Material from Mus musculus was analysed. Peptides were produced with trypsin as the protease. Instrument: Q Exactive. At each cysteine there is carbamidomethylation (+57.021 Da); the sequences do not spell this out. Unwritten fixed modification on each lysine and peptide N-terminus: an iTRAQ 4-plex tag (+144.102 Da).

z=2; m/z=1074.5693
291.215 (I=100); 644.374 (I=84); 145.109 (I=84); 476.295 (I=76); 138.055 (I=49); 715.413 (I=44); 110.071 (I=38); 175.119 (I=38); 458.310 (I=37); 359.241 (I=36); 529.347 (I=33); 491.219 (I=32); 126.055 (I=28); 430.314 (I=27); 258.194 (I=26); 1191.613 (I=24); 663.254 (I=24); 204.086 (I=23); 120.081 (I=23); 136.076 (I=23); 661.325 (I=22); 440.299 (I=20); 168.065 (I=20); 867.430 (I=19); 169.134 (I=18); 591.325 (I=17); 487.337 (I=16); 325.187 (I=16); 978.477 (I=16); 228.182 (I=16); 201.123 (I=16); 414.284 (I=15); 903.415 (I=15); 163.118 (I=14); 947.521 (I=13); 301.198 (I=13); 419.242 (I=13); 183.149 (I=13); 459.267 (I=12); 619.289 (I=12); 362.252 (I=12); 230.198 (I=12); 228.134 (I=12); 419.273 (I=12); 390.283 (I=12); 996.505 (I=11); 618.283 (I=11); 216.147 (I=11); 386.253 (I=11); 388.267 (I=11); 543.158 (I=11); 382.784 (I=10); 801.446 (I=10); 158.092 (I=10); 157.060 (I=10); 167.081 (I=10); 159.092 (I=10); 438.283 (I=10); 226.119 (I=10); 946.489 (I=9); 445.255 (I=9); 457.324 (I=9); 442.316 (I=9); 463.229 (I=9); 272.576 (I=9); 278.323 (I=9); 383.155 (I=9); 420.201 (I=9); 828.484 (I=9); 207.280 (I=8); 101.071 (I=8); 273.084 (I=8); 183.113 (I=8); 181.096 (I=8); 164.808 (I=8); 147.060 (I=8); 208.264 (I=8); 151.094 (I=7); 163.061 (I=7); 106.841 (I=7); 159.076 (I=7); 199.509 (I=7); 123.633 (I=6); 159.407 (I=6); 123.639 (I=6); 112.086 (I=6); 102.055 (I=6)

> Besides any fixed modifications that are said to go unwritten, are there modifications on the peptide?
No, there is none to report.

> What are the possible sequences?
LTVADALEPVQFEDGQK
Posterior probability: 0.99
Could also be: none

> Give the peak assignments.
y_1 (291.215); y_2 (419.273); y_3 (476.295); y_4 (591.325); y_6 (867.430); y_9 (1191.613); b_1 (258.194); b_2 (359.241); b_3 (458.310); b_4 (529.347); b_5 (644.374); b_6 (715.413); y_3-17 (459.267); b_3-18 (440.299); a_1 (230.198); a_3 (430.314); int PVQ (325.187); imm Q (101.071); imm E (102.055); imm F (120.081); intact tag (145.109)

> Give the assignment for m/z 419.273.
m/z 419.273 is assigned as y_2, that is, the last 2 residues (QK), charge 1+.

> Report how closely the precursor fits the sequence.
With a calculated m/z of 1074.5750, the error comes to -5.3 ppm.

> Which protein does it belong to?
cAMP-dependent protein kinase type I-alpha regulatory subunit (Prkar1a, Q9DBC7), residues 265 to 281.

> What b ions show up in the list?
b1, b2, b3, b4, b5 and b6.